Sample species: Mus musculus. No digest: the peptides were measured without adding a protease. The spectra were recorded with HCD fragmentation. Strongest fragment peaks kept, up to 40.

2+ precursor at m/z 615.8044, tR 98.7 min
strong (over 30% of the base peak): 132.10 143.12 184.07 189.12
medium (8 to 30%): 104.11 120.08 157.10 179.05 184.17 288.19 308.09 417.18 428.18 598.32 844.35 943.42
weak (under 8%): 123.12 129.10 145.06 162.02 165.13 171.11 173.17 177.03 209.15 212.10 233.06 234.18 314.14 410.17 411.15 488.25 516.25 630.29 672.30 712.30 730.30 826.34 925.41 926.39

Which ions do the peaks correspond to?
132.10 is y1 +L; 189.12 is y2 +G; 288.19 is y3 +V; 212.10 is b2 +NP; 428.18 is b4 +DT; 672.30 is b6 +PF; 844.35 is b8 +GD; 943.42 is b9 +V; 171.11 is y2-H2O; 410.17 is b4-H2O; 411.15 is b4-NH3; 712.30 is b7-NH3; 826.34 is b8-H2O; 925.41 is b9-H2O; 926.39 is b9-NH3; 129.10 is int. VG-CO; 157.10 is int. VG; 314.14 is int. PDT; 417.18 is int. PFGD; 516.25 is int. PFGDV; 120.08 is imm(F)

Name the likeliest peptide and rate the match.
NPDTPFGDVVGL
Confidence: 99%
Other possibilities: -

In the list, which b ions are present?
b2, b4, b6, b8 and b9.